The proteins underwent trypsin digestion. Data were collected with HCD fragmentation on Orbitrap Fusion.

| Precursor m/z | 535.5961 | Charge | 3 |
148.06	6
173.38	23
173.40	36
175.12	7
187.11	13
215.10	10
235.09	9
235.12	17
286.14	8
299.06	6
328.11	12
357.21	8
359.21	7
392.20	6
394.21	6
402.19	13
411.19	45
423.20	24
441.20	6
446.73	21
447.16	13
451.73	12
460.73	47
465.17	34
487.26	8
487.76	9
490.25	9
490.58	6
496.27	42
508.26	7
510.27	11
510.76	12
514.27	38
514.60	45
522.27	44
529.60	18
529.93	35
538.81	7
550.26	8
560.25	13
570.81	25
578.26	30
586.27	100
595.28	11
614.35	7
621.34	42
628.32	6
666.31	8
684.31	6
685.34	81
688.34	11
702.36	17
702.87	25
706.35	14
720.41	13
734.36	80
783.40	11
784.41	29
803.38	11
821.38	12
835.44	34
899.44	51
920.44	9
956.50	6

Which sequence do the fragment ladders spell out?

A precursor at m/z 535.5961 with charge 3+ means a neutral mass of 1603.766 Da.

Starting from water plus a proton (19.018), the y series reads from the C-terminus:
y1 175.12: +156.10 = R
y3 423.20: +248.08 = a gap that could be M(+15.99) + T
y4 586.27: +163.07 = Y
y5 685.34: +99.07 = V
y6 784.41: +99.07 = V
y7 899.44: +115.03 = D
Last y -> MH+ (whole peptide): 705.33 = an unread stretch

The b series goes from the N-terminus, and its starting value is a proton (1.007):
b2 235.12: +234.11 = a gap that could be A + Y, or F + S, or H + P
b4 465.17: +230.05 = possibly D + D
b5 578.26: +113.09 = L/I
b6 706.35: +128.09 = K
b7 821.38: +115.03 = D
b8 920.44: +99.06 = V

Result: [gap 234.11][gap 230.05]LKDVVY[gap 248.08]R, incomplete where a mass is shown. L = Leu or Ile.

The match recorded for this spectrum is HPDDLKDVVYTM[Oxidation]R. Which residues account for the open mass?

HP accounts for the 234.11 gap (calc. 234.112).
DD accounts for the 230.05 gap (calc. 230.054).
TM[Oxidation] accounts for the 248.08 gap (calc. 248.083).
The peptide's calculated mass is 1603.766 Da.

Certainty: 0.99
Assignments:
| m/z | ion |
|---|---|
| 175.12 | y1 |
| 423.20 | y3 |
| 586.27 | y4 |
| 685.34 | y5 |
| 784.41 | y6 |
| 899.44 | y7 |
| 514.27 | y8^2+ |
| 570.81 | y9^2+ |
| 628.32 | y10^2+ |
| 734.36 | y12^2+ |
| 235.12 | b2 |
| 465.17 | b4 |
| 578.26 | b5 |
| 706.35 | b6 |
| 821.38 | b7 |
| 411.19 | b7^2+ |
| 920.44 | b8 |
| 460.73 | b8^2+ |
| 510.27 | b9^2+ |
| 359.21 | y3-CH4SO |
| 522.27 | y4-CH4SO |
| 621.34 | y5-CH4SO |
| 720.41 | y6-CH4SO |
| 538.81 | y9-CH4SO^2+ |
| 702.36 | y12-CH4SO^2+ |
| 447.16 | b4-H2O |
| 560.25 | b5-H2O |
| 688.34 | b6-H2O |
| 803.38 | b7-H2O |
| 402.19 | b7-H2O^2+ |
| 451.73 | b8-H2O^2+ |
| 550.26 | a5 |
| 529.60 | parent-H2O^3+ |
| 529.93 | parent-NH3^3+ |
| 187.11 | internal DV-CO |
| 215.10 | internal DV |
| 328.11 | internal PDD |
| 357.21 | internal DLK |
| 441.20 | internal PDDL |
| 702.87 | y12-CH4SO^2+ isotope |